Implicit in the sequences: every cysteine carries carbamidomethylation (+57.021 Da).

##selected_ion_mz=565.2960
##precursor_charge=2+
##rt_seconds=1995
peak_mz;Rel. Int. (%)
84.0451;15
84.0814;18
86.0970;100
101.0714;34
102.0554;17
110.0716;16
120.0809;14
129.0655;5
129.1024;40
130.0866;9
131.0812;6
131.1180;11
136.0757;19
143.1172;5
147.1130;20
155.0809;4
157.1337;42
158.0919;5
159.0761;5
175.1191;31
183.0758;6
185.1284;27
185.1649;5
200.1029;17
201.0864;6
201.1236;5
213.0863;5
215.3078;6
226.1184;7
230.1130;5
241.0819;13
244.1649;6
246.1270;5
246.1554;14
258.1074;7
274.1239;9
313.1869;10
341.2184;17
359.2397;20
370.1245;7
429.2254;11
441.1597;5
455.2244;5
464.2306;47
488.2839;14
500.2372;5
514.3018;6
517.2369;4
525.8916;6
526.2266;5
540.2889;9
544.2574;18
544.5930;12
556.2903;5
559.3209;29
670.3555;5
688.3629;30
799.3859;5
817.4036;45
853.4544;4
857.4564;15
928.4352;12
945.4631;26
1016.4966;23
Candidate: IAQEEAELAR [99%]
Modifications: none
Elemental formula: C47H80N14O18
Theoretical neutral mass: 1128.5775 Da
Precursor mass error: -0.0 ppm
Matched intensity: 62%
Protein match: Uncharacterized protein (Esi_0026_0095, D8LJL6)
Precursor neutral mass: 1128.577 Da
Order not fixed by the main ion series: none
Interpreted peaks:
imm(E-H2O) 84.0451
imm(L/I) 86.0970
imm(Q) 101.0714
imm(E) 102.0554
a2 157.1337
y1-NH3 158.0919
y1 175.1191
EA-H2O internal 183.0758
b2 185.1284
AQ internal 200.1029
EA internal 201.0864
QE-CO internal 230.1130
y2 246.1554
QE internal 258.1074
b3 313.1869
y3 359.2397
y8-H2O++ 464.2306
y4 488.2839
y9-NH3++ 500.2372
precursor-H2O++ 556.2903
y5 559.3209
y6-H2O 670.3555
y6 688.3629
y7 817.4036
y8-NH3 928.4352
y8 945.4631
y9 1016.4966

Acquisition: The sample was prepared from Ectocarpus siliculosus. Sample conditions: strain: Ec32; material: histones from isolated nuclei; extract: acid-extracted histones, SDS-PAGE gel band, protease digest. The protein sample was treated with trypsin for digestion. MS2 spectra: HCD, acquired on Q Exactive HF-X.